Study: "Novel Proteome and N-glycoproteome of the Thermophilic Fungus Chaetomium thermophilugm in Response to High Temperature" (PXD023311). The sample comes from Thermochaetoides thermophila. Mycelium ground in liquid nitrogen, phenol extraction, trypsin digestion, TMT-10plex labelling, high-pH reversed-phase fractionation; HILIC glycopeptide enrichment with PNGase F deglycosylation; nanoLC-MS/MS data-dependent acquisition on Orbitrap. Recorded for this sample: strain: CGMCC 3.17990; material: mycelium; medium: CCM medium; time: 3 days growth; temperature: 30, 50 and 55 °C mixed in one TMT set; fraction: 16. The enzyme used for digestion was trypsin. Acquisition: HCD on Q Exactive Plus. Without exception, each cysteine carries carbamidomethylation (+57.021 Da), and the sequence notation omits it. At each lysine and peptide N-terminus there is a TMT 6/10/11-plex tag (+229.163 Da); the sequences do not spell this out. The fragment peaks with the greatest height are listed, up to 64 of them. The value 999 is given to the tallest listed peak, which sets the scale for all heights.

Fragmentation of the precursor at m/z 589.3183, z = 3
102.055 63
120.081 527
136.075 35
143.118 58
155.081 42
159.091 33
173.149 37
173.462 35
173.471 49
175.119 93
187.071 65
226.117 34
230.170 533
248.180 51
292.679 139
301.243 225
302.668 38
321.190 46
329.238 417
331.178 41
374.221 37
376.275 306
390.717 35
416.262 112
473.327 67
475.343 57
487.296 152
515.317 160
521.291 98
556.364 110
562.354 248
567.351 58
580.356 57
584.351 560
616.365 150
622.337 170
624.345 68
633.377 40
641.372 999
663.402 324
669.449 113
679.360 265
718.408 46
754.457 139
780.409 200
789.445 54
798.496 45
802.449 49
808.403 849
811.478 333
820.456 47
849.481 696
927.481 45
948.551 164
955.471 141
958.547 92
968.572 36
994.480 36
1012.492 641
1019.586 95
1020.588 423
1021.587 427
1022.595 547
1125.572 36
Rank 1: GSFTGEFGIGPAGLAR, confident
Modifications: only the fixed ones; Monoisotopic mass: 1764.9362 Da; Bonds covered: 12 of 15; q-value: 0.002; Source protein: Uncharacterized protein (CTHT_0036840, G0S7M3); Protein positions: 298-313; Protein's organism: Chaetomium thermophilum; Neutral mass: 1764.933 Da; Order not shown by the fragments: G1-S2, G13-A15
Marked peaks:
102.055 63 immonium E
120.081 527 immonium F
136.075 35 unassigned
143.118 58 unassigned
155.081 42 internal GP
159.091 33 unassigned
173.149 37 unassigned
173.462 35 unassigned
173.471 49 unassigned
175.119 93 y1
187.071 65 internal GE
226.117 34 internal GPA
230.170 533 cleaved tag
248.180 51 unassigned
292.679 139 y6^2
301.243 225 unassigned
302.668 38 unassigned
321.190 46 y7^2
329.238 417 unassigned
331.178 41 unassigned
374.221 37 b2
376.275 306 unassigned
390.717 35 unassigned
416.262 112 y4
473.327 67 unassigned
475.343 57 unassigned
487.296 152 y5
515.317 160 unassigned
521.291 98 b3
556.364 110 unassigned
562.354 248 unassigned
567.351 58 unassigned
580.356 57 unassigned
584.351 560 y6
616.365 150 unassigned
622.337 170 b4
624.345 68 y7-17
633.377 40 unassigned
641.372 999 y7
663.402 324 unassigned
669.449 113 unassigned
679.360 265 b5
718.408 46 unassigned
754.457 139 y8
780.409 200 a6
789.445 54 unassigned
798.496 45 unassigned
802.449 49 unassigned
808.403 849 b6
811.478 333 y9
820.456 47 unassigned
849.481 696 unassigned
927.481 45 a7
948.551 164 unassigned
955.471 141 b7
958.547 92 y10
968.572 36 unassigned
994.480 36 b8-18
1012.492 641 b8
1019.586 95 unassigned
1020.588 423 unassigned
1021.587 427 unassigned
1022.595 547 unassigned
1125.572 36 b9